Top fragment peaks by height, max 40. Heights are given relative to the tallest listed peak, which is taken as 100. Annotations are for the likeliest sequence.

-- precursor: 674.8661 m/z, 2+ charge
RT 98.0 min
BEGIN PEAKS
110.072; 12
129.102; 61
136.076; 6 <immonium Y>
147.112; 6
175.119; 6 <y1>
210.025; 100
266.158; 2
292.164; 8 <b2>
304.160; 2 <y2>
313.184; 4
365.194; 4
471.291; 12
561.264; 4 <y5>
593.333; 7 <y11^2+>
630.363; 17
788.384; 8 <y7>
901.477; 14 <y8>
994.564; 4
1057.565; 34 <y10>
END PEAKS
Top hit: YKGVLNIAGEER
How sure: firm
Close rivals: none
PTMs: none
Theoretical neutral mass: 1347.7147 Da
Precursor error: +2.2 ppm
Cleavages seen: 7 of 11
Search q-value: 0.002
Source protein: P-loop guanosine triphosphatase-dependent zinc chaperone (zinU, Q88E29)
Residues: 261-272
Neutral mass: 1347.718 Da

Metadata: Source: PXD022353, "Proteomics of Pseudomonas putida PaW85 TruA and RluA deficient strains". Organism(s): Pseudomonas putida KT2440. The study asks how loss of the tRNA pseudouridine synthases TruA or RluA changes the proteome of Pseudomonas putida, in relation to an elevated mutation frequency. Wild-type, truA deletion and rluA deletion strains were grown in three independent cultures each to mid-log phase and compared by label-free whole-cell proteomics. Sample conditions: strain: PaW85 (KT2440 isogenic); material: whole cells; genotype: truA deletion; medium: M9 glucose + casamino acids; time: mid-log phase. The proteins underwent trypsin digestion. Data acquired on LTQ Orbitrap XL.